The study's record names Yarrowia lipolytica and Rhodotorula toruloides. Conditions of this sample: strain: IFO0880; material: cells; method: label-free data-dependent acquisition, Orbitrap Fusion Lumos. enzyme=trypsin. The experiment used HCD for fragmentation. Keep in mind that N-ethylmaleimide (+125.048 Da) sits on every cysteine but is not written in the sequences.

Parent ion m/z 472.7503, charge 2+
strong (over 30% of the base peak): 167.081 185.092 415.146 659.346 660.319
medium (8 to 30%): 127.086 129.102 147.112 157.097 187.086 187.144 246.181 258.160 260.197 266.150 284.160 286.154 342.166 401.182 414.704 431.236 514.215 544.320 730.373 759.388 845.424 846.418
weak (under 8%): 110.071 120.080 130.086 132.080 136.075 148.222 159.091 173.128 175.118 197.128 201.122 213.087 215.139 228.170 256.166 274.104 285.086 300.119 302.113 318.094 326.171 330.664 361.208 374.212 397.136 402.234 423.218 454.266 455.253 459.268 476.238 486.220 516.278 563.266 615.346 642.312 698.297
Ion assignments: {"y1 +R": 175.118, "y3 +AQ": 374.212, "y4 +G": 431.236, "y5 +L": 544.320, "y6 +D": 659.346, "y7 +W": 845.424, "y7^2": 423.218, "b2 +VW": 286.154, "b3 +D": 401.182, "y7-NH3^2": 414.704, "a2": 258.160, "immonium W": 159.091}
Candidate peptides:
1. VWDLGAQR - 99%
Molecular formula: C42H65N13O12
Mass error: -1.6 ppm
Explained intensity: 27%